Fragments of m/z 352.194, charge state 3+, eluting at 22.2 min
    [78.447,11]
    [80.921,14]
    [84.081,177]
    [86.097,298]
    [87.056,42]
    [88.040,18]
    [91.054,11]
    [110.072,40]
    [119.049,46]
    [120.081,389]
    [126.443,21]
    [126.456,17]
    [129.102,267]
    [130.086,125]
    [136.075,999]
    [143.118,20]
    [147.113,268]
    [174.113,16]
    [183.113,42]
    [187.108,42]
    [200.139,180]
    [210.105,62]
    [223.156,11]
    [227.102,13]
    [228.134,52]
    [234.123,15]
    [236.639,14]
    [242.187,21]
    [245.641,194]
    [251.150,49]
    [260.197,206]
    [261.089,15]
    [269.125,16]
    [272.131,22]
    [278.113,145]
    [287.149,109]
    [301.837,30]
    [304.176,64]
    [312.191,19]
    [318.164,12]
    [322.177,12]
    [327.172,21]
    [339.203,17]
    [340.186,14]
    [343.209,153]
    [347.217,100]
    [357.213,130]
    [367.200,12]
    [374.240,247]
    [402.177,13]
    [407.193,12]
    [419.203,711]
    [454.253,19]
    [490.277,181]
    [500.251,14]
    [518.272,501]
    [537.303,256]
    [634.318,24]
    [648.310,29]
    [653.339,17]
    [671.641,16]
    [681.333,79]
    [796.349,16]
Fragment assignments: y1 +K at 147.113; y2 +L at 260.197; y3 +N at 374.240; y4 +Y at 537.303; y7++ +RDV at 454.253; b2 +FR at 304.176; b3 +D at 419.203; b3++ at 210.105; b4 +V at 518.272; b5 +Y at 681.333; y1-H2O at 129.102; y1-NH3 at 130.086; y2-H2O at 242.187; y3-NH3 at 357.213; y6-H2O++ at 367.200; b2-NH3 at 287.149; b3-NH3 at 402.177; a4 at 490.277; a5 at 653.339; internal-NL-CO at 200.139; internal-NL at 228.134; internal-YN at 278.113; imm(K-NH3) at 84.081; imm(L/I) at 86.097; imm(N) at 87.056; imm(D) at 88.040; imm(F) at 120.081; imm(Y) at 136.075
Best hit: FRDVYNLK 0.99
Mods: none | Elemental formula: C49H75N13O13 | Calculated monoisotopic mass: 1053.5607 Da | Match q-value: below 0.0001 | From protein: Armadillo-like helical domain-containing protein (SMACR_08114, A0A8S8ZCU3) | Taxon: Sordaria macrospora | Observed mass: 1053.560 Da | Order not fixed by the main ion series: none

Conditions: Material from Sordaria macrospora was analysed. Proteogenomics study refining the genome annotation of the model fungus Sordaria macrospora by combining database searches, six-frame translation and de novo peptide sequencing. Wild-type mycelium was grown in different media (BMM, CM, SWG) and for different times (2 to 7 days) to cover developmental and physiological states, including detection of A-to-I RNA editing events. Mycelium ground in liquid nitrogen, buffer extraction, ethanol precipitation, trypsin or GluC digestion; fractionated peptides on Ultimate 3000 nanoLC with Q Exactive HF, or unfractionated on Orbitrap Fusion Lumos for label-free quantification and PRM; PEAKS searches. The protease used was trypsin.